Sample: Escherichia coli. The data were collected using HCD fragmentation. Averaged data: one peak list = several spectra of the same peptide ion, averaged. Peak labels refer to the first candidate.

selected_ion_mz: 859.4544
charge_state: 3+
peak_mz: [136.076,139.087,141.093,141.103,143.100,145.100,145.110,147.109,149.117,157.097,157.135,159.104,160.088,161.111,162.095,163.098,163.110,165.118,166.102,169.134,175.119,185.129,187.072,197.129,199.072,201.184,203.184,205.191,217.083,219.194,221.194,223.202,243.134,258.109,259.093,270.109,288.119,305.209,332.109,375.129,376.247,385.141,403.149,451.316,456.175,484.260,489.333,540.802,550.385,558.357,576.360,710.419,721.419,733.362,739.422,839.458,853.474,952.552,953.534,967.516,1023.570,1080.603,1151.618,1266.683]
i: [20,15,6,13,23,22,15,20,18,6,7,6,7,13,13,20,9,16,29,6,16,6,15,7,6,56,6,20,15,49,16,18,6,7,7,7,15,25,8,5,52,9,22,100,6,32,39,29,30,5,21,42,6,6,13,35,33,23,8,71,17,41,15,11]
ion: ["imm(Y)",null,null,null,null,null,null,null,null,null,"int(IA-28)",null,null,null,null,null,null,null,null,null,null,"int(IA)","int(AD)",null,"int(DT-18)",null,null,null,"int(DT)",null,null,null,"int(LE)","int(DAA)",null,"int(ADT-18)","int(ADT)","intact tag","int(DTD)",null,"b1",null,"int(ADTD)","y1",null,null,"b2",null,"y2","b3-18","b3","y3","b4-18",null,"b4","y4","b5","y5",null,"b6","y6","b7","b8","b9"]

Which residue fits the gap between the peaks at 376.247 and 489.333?
Taking the difference yields 113.086, in agreement with leucine or isoleucine (L/I), residue mass 113.084.

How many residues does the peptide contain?
18 residues long.

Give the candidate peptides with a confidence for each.
(itraq8)-ALSYNNIADTDAALEC(cam)VK(itraq8) (99%)

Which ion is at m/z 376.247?
The peak at m/z 376.247 belongs to b1, i.e. the first residue (A), charge 1+.

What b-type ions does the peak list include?
b1, b2, b3, b4, b5, b6, b7, b8 and b9.